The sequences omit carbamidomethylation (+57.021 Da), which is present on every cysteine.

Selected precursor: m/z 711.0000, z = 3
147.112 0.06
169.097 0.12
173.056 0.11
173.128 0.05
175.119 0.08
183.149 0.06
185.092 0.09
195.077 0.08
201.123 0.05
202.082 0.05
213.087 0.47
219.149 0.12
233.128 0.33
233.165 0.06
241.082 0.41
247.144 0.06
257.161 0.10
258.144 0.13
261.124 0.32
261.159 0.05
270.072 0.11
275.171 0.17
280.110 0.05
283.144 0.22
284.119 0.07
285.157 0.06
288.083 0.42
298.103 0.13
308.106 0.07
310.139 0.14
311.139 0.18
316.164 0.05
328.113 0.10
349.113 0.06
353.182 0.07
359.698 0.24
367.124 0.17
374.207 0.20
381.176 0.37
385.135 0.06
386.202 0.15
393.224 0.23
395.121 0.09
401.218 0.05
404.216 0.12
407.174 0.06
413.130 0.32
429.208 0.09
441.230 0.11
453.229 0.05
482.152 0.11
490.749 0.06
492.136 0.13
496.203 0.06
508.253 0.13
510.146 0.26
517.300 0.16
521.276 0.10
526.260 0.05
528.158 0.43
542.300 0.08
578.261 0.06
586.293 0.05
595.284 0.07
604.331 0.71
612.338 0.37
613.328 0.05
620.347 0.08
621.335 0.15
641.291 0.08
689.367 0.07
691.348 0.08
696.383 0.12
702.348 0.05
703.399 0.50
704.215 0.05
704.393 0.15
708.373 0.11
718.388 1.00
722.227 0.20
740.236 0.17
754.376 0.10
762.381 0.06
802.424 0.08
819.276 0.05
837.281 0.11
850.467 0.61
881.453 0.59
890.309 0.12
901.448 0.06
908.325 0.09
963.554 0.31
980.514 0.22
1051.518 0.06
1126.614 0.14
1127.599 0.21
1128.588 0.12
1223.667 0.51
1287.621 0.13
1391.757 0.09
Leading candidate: (-17.03)-QEGDDPDPAPYLFVSLEQK
Assignment confidence: 0.99
Mods: cyclisation to pyroglutamate on the N-terminus
Theoretical neutral mass: 2129.9793 Da
Error: -0.5 ppm
Bond coverage: 15 of 18
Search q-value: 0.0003
Protein's organism: Psylliodes chrysocephalus
Order taken from the database: Q1-E2, P6-D7, P8-A9
Peaks accounted for: y1 = 147.112 | internal PA = 169.097 | internal GD = 173.056 | internal SL-28 = 173.128 | internal SL = 201.123 | a2 = 213.087 | internal FV-28 = 219.149 | internal PY-28 = 233.128 | internal LF-28 = 233.165 | b2 = 241.082 | internal FV = 247.144 | y2-18 = 257.161 | y2-17 = 258.144 | internal PY = 261.124 | internal LF = 261.159 | y2 = 275.171 | internal GDD = 288.083 | b3 = 298.103 | internal PDP = 310.139 | internal DDP = 328.113 | internal PYL = 374.207 | internal PDPA = 381.176 | a4 = 385.135 | y3-18 = 386.202 | b4-18 = 395.121 | y3 = 404.216 | b4 = 413.130 | b5-18 = 510.146 | y4 = 517.300 | internal PYLF = 521.276 | b5 = 528.158 | internal PAPYL = 542.300 | y5 = 604.331 | y10^2+ = 612.338 | internal PYLFV = 620.347 | internal PDPAPY = 641.291 | internal PAPYLF = 689.367 | y12^2+ = 696.383 | y6 = 703.399 | b7-18 = 722.227 | b7 = 740.236 | y14^2+ = 802.424 | b8-18 = 819.276 | y7 = 850.467 | b9-18 = 890.309 | b9 = 908.325 | y8 = 963.554 | y9 = 1126.614 | y10 = 1223.667 | y12 = 1391.757

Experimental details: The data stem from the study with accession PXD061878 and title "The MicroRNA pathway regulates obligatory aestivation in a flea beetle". The sample was sourced from Psylliodes chrysocephalus. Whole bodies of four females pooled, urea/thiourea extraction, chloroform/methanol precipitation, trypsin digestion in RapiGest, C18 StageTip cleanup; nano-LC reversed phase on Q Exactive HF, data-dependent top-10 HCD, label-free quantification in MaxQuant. Sample conditions: material: whole body, adult females (pool of 4). Digested with trypsin. Ions fragmented via HCD.